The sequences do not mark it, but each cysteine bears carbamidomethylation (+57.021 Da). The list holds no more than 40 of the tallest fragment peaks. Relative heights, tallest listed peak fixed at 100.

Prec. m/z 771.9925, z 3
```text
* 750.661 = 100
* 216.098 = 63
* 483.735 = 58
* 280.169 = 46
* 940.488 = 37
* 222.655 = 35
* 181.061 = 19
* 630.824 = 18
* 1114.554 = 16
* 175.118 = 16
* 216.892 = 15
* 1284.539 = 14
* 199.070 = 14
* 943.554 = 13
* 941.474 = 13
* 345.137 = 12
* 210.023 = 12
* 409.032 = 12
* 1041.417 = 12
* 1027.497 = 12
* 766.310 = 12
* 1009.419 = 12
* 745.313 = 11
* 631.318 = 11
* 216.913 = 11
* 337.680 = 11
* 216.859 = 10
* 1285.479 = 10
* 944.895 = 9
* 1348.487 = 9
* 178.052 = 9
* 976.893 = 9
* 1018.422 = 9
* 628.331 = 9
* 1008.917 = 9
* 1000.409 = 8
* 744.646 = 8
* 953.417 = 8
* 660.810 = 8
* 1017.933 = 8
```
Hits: {"SQESGYYDRM(ox)DYEDDRLR": 0.90}
Mods: oxidation on M10; Calculated monoisotopic mass: 2312.9604 Da; Error: -2.0 ppm; Intensity explained: 53%; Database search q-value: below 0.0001; From protein: Matrin-3 (MATR3, P43243); Position in protein: 208-225; Measured neutral mass: 2312.956 Da
Matched peaks:
```text
* 750.661 = 100 <prec-CH4SO(3+)>
* 216.098 = 63 <b2>
* 483.735 = 58 <y7(2+)>
* 280.169 = 46 <y4(2+)>
* 940.488 = 37 <none>
* 222.655 = 35 <y3(2+)>
* 181.061 = 19 <none>
* 630.824 = 18 <none>
* 1114.554 = 16 <none>
* 175.118 = 16 <y1>
* 216.892 = 15 <none>
* 1284.539 = 14 <none>
* 199.070 = 14 <b2-NH3>
* 943.554 = 13 <none>
* 941.474 = 13 <none>
* 345.137 = 12 <b3>
* 210.023 = 12 <none>
* 409.032 = 12 <none>
* 1041.417 = 12 <y16-NH3(2+)>
* 1027.497 = 12 <none>
* 766.310 = 12 <prec-NH3(3+)>
* 1009.419 = 12 <none>
* 745.313 = 11 <none>
* 631.318 = 11 <none>
* 216.913 = 11 <none>
* 337.680 = 11 <y5(2+)>
* 216.859 = 10 <none>
* 1285.479 = 10 <none>
* 944.895 = 9 <none>
* 1348.487 = 9 <none>
* 178.052 = 9 <none>
* 976.893 = 9 <y15-NH3(2+)>
* 1018.422 = 9 <none>
* 628.331 = 9 <none>
* 1008.917 = 9 <none>
* 1000.409 = 8 <none>
* 744.646 = 8 <none>
* 953.417 = 8 <none>
* 660.810 = 8 <none>
* 1017.933 = 8 <none>
```

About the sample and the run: The sample derives from Homo sapiens. The digestion used trypsin.